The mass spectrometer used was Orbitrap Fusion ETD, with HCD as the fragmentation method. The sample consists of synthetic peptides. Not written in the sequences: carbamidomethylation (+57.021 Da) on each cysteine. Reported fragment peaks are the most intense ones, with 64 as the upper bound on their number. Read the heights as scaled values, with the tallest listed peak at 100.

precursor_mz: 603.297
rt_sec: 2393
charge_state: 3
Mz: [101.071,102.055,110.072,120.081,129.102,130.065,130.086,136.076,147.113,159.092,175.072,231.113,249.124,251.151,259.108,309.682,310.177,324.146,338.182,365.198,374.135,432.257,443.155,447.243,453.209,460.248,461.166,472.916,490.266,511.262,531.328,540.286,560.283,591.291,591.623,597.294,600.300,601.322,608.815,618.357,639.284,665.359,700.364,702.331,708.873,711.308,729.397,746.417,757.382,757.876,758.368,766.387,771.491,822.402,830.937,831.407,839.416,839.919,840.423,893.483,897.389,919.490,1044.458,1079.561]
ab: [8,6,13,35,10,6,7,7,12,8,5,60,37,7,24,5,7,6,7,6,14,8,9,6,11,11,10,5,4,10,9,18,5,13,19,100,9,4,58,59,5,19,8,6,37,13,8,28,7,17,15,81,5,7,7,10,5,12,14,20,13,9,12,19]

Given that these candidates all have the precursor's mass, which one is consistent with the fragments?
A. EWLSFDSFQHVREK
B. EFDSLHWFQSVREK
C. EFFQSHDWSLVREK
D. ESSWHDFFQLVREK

Option B, EFDSLHWFQSVREK. b and y ions matched to peaks: 6 for A, 16 for B, 7 for C and 6 for D.

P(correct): 99%
Ion assignments:
147.113 y1
432.257 y3
531.328 y4
618.357 y5
309.682 y5++
746.417 y6
893.483 y7
447.243 y7++
1079.561 y8
540.286 y8++
608.815 y9++
665.359 y10++
708.873 y11++
472.916 y11+++
766.387 y12++
511.262 y12+++
839.919 y13++
560.283 y13+++
639.284 b10++
129.102 y1-H2O
130.086 y1-NH3
365.198 y6-NH3++
600.300 y9-NH3++
700.364 y11-NH3++
757.382 y12-H2O++
259.108 b2-H2O
374.135 b3-H2O
461.166 b4-H2O
711.308 b6-H2O
897.389 b7-H2O
1044.458 b8-H2O
102.055 a1
249.124 a2
597.294 prec-H2O+++
251.151 internal LH
324.146 internal HW
338.182 internal SLH
453.209 internal DSLH
101.071 immonium Q
110.072 immonium H
120.081 immonium F
159.092 immonium W
840.423 y13++ M+1